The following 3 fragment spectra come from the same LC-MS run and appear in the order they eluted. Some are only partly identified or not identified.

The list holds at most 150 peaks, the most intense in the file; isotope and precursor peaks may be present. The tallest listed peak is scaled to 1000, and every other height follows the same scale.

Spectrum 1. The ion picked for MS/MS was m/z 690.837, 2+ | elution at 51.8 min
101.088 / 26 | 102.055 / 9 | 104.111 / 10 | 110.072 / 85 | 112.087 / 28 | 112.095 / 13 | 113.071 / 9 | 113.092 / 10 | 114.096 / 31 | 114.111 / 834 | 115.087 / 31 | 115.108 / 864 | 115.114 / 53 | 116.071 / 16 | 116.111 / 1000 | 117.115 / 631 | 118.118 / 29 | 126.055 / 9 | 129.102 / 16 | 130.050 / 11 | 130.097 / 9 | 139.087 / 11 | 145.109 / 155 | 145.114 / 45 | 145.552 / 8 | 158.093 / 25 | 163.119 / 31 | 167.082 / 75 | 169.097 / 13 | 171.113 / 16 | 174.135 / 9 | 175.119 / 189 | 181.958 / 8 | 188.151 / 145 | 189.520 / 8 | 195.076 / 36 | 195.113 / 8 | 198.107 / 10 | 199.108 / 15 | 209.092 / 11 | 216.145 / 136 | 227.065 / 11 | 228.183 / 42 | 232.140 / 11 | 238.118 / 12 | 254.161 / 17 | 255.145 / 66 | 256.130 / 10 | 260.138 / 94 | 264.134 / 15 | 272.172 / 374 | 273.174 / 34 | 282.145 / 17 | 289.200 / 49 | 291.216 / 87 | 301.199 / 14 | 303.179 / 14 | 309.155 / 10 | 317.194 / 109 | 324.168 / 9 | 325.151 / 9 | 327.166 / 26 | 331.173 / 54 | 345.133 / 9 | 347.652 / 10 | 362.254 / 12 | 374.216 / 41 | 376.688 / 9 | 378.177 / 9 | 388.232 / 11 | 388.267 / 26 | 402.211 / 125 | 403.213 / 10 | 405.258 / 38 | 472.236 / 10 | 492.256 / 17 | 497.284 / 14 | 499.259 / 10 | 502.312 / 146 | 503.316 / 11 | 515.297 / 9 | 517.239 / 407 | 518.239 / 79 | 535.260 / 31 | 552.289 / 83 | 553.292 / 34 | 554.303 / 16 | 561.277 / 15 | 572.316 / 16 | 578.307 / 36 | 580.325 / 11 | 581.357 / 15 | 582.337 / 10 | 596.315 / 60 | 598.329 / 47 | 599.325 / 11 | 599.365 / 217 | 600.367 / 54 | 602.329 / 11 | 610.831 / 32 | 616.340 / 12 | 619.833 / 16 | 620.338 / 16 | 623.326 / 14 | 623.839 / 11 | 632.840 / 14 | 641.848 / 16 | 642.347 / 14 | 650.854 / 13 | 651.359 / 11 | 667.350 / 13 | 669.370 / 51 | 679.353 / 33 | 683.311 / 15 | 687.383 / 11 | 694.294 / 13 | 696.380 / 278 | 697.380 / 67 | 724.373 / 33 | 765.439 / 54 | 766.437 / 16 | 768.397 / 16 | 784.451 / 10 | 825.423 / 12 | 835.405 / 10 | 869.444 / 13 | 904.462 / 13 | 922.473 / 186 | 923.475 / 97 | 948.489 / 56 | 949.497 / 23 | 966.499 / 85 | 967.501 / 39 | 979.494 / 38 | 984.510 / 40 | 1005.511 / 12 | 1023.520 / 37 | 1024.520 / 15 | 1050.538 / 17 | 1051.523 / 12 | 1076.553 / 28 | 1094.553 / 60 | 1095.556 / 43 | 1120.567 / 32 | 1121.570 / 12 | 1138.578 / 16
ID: [iTRAQ4plex]-ATPTTAPGTS[Phospho]PR
Confidence in the match: very likely
Calculated mass: 1379.6568 Da | Share of listed intensity explained: 57% | Cleavages seen: 7 of 11 | Neutral mass: 1379.659 Da | Residues whose order the peaks leave open: P3-T4, P7-S10
Fragment matches: imm(R-NH3) at 112.087, reporter at 114.111, reporter at 115.108, reporter at 115.114, reporter at 116.111, reporter at 117.115, reporter 13C at 118.118, cleaved tag at 145.109, y1-NH3+ at 158.093, y1+ at 175.119, a1+ at 188.151, b1+ at 216.145, int. PGT-H2O at 238.118, y2-H2O+ at 254.161, y2-NH3+ at 255.145, int. PGT at 256.130, y2+ at 272.172, y2+ 13C at 273.174, a2+ at 289.200, b2+ at 317.194, int. TAPG at 327.166, y6++ at 347.652, b4-H2O+ at 497.284, y5-H3PO4+ at 499.259, b4+ at 515.297, y6-H3PO4+ at 596.315, b5-H2O+ at 598.329, b5+ at 616.340, parent-H3PO4++ at 641.848, parent-H3PO4++ 13C at 642.347, y7-H3PO4+ at 667.350, b6-H2O+ at 669.370, b6+ at 687.383, y6+ at 694.294, y8-H3PO4+ at 768.397, y9-H3PO4+ at 869.444, y10-H3PO4+ at 966.499, y10-H3PO4+ 13C at 967.501

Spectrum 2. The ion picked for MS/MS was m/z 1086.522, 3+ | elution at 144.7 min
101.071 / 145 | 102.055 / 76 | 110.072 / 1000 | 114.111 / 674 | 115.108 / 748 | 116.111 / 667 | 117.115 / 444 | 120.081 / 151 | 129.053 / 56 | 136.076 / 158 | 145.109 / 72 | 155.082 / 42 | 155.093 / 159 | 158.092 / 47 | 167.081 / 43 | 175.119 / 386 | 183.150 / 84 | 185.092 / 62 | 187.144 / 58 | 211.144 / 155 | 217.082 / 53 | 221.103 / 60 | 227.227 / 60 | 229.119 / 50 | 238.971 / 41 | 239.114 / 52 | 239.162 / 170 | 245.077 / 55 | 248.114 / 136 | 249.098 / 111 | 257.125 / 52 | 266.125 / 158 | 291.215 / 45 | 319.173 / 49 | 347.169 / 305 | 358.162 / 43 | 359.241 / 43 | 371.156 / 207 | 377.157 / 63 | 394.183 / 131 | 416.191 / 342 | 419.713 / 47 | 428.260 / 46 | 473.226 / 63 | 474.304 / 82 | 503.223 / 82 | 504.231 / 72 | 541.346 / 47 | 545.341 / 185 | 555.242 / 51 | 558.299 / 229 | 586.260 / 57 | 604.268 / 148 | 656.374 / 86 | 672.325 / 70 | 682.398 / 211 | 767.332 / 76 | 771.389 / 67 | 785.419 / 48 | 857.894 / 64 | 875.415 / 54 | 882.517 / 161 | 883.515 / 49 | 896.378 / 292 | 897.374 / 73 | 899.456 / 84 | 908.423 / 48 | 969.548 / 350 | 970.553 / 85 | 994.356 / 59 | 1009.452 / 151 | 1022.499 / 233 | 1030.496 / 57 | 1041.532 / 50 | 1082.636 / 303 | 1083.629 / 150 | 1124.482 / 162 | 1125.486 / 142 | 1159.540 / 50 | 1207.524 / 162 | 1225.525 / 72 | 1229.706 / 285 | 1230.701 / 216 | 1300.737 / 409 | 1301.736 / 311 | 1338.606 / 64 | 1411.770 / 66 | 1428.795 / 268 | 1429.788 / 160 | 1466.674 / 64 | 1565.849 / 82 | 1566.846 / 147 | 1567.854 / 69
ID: [iTRAQ4plex]-SDS[Phospho]STYELDTIQQHQAFLSSLHASVLR
Confidence in the match: likely
Alternatives: [iTRAQ4plex]-SDSS[Phospho]TYELDTIQQHQAFLSSLHASVLR [long shot]; [iTRAQ4plex]-SDSST[Phospho]YELDTIQQHQAFLSSLHASVLR [long shot]
Neutral mass: 3256.544 Da
Fragment matches for the leading candidate: imm(Q) at 101.071, imm(E) at 102.055, imm(H) at 110.072, reporter at 114.111, reporter at 115.108, reporter at 116.111, reporter at 117.115, imm(F) at 120.081, imm(Y) at 136.076, cleaved tag at 145.109, y1-NH3+ at 158.092, y1+ at 175.119, int. DT at 217.082, int. LD at 229.119, int. QQ at 257.125, int. QH at 266.125, a2+ at 319.173, b2+ at 347.169, int. ELD at 358.162, int. QQH at 394.183, b3-H3PO4+ at 416.191, y4+ at 474.304, b4-H3PO4+ at 503.223, y5+ at 545.341, b5-H3PO4+ at 604.268, y6+ at 682.398, b6-H3PO4+ at 767.332, y8+ at 882.517, y8+ 13C at 883.515, b7-H3PO4+ at 896.378, b7-H3PO4+ 13C at 897.374, y9+ at 969.548, y9+ 13C at 970.553, b7+ at 994.356, b8-H3PO4+ at 1009.452, y10+ at 1082.636, b9-H3PO4+ at 1124.482, b9-H3PO4+ 13C at 1125.486, b10-H3PO4+ at 1225.525, y11+ at 1229.706, y11+ 13C at 1230.701, y12+ at 1300.737, y12+ 13C at 1301.736, y13-NH3+ at 1411.770, y13+ at 1428.795, y13+ 13C at 1429.788, b12-H3PO4+ at 1466.674, y14+ at 1565.849, y14+ 13C at 1566.846, y14+ 13C2 at 1567.854

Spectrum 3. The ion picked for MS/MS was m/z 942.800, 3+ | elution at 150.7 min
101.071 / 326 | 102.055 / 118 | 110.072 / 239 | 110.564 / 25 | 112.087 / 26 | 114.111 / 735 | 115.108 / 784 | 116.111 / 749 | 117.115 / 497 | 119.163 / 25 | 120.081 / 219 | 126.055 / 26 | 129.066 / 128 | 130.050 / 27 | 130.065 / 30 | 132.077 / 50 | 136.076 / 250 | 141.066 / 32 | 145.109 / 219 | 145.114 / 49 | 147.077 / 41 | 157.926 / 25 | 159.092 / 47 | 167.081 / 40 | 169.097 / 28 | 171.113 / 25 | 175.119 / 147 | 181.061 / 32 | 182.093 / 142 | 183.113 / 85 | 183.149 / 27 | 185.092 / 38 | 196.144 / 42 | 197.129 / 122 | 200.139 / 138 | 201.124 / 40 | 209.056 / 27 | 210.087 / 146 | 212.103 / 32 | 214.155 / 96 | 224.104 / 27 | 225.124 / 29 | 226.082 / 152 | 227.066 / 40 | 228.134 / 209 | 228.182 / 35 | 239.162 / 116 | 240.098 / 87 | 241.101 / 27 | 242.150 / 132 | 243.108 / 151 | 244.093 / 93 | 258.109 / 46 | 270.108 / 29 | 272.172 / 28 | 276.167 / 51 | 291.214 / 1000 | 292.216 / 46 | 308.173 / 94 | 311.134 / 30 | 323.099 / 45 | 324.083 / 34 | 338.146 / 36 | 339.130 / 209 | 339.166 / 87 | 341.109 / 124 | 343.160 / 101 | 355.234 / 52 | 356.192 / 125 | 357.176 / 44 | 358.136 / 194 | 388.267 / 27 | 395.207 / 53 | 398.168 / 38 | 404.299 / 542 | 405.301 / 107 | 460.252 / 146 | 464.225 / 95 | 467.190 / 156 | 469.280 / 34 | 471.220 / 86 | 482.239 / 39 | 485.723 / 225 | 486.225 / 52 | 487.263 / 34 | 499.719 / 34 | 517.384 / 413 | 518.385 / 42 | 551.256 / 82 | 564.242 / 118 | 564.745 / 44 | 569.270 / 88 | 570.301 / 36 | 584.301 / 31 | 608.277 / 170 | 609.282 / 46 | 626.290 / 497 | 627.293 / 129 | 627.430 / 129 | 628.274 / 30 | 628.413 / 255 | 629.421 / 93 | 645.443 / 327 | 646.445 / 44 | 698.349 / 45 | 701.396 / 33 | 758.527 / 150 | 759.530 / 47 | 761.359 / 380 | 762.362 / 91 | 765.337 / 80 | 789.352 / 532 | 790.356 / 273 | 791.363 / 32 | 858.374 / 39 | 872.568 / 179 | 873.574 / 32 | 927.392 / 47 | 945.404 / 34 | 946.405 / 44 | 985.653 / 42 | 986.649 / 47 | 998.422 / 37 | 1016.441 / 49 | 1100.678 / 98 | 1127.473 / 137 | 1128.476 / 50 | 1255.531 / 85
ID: [iTRAQ4plex]-YSSSGYSS[Phospho]AEQINQDLNIQLLK[iTRAQ4plex]
Confidence in the match: likely
Alternatives: [iTRAQ4plex]-YSSSGYS[Phospho]SAEQINQDLNIQLLK[iTRAQ4plex] [long shot]
Neutral mass: 2825.378 Da
Fragment matches for the leading candidate: imm(Q) at 101.071, imm(E) at 102.055, reporter at 114.111, reporter at 115.108, reporter at 116.111, reporter at 117.115, imm(Y) at 136.076, cleaved tag at 145.109, int. IN-CO at 200.139, int. QI-CO at 214.155, int. IN at 228.134, int. EQ-H2O at 240.098, int. EQ-H2O 13C at 241.101, int. QI at 242.150, int. NQ at 243.108, int. QD at 244.093, int. EQ at 258.109, y1+ at 291.214, y1+ 13C at 292.216, b1+ at 308.173, int. DLN at 343.160, int. IQL at 355.234, int. QIN at 356.192, int. QDL at 357.176, int. NQD at 358.136, b2+ at 395.207, y2+ at 404.299, y2+ 13C at 405.301, b3-H2O+ at 464.225, int. LNIQ at 469.280, int. INQD at 471.220, b3+ at 482.239, y3+ at 517.384, y3+ 13C at 518.385, b4-H2O+ at 551.256, b4+ at 569.270, b5-H2O+ at 608.277, b5-H2O+ 13C at 609.282, b5+ at 626.290, b5+ 13C at 627.293, y4-H2O+ at 627.430, y4-NH3+ at 628.413, y4-NH3+ 13C at 629.421, y4+ at 645.443, y4+ 13C at 646.445, y5+ at 758.527, y5+ 13C at 759.530, a6+ at 761.359, a6+ 13C at 762.362, b6+ at 789.352, b6+ 13C at 790.356, b6+ 13C2 at 791.363, b7-H2O+ at 858.374, y6+ at 872.568, y6+ 13C at 873.574, b8-H3PO4+ at 945.404, y7+ at 985.653, y7+ 13C at 986.649, b9-H3PO4+ at 1016.441, y8+ at 1100.678

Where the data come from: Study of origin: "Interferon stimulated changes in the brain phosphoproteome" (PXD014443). The sample was obtained from Mus musculus. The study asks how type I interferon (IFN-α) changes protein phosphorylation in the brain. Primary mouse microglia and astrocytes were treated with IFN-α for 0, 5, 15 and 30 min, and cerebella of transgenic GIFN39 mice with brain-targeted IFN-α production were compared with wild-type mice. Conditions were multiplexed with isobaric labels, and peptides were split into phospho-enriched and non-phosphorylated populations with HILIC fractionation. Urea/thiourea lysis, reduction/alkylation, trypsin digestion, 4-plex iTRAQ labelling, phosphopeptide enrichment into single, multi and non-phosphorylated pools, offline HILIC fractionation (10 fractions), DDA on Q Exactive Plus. Conditions of this sample: material: primary astrocytes; extract: singly phosphorylated peptides; fraction: 2. Peptides were produced with trypsin as the protease.